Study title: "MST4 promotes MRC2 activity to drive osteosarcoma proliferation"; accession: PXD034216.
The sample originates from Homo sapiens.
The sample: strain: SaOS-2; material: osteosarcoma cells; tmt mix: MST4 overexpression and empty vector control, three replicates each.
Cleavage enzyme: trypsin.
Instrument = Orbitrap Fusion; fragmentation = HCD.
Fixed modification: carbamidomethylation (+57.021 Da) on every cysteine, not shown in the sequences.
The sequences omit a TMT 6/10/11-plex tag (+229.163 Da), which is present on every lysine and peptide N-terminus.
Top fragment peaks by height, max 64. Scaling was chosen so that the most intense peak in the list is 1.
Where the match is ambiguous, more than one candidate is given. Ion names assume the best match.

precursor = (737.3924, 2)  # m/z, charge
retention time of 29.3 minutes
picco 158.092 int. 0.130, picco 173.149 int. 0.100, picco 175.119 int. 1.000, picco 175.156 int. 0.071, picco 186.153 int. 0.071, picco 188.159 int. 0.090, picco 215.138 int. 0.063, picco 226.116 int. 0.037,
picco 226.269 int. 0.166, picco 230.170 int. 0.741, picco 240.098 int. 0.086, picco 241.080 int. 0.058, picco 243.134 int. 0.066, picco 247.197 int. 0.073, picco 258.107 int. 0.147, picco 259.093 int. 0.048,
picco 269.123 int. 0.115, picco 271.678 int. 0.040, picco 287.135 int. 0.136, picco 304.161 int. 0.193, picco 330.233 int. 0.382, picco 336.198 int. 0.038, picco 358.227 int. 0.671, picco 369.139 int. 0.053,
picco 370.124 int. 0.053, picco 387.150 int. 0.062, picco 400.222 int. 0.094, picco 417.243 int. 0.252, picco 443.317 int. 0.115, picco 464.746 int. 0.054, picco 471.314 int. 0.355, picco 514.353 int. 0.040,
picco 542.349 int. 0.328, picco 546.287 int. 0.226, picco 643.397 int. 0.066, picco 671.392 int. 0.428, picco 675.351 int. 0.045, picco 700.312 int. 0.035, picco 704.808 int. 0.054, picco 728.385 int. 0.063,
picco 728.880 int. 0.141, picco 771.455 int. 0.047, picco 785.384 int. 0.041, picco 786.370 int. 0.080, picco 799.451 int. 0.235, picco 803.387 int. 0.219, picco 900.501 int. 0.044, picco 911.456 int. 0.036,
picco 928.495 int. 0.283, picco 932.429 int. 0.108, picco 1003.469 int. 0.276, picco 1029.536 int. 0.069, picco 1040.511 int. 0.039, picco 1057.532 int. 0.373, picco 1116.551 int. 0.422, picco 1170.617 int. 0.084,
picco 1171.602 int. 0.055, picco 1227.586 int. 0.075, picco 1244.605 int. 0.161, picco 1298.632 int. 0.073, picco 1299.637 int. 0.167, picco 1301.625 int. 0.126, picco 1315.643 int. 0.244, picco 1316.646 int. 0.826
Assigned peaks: 175.12: y1 +R, 304.16: y2 +E, 417.24: y3 +L, 546.29: y4 +E, 803.39: y6 +QE, 932.43: y7 +E, 1003.47: y8 +A, 1116.55: y9 +L, 358.23: b1 +Q, 471.31: b2 +L, 542.35: b3 +A, 671.39: b4 +E, 799.45: b5 +Q, 928.50: b6 +E, 1057.53: b7 +E, 1170.62: b8 +L, 158.09: y1-NH3, 287.14: y2-NH3, 400.22: y3-NH3, 785.38: y6-H2O, 786.37: y6-NH3, 911.46: b6-NH3, 1040.51: b7-NH3, 330.23: a1, 443.32: a2, 514.35: a3, 643.40: a4, 771.46: a5, 900.50: a6, 1029.54: a7, 728.39: precursor-H2O 2+, 728.88: precursor-NH3 2+, 215.14: int. EL-CO, 240.10: int. EQ-H2O, 241.08: int. EE-H2O, 243.13: int. EL, 258.11: int. EQ, 259.09: int. EE, 369.14: int. EQE-H2O, 387.15: int. EQE, 230.17: whole tag
Candidate peptides: {"QLAEQEELER": 0.99}
Mods: only the fixed ones; Formula: C59[13C]4H105N16[15N]O23; Cleavages seen: 9 of 9; Protein's organism: Homo sapiens; Neutral mass: 1472.770 Da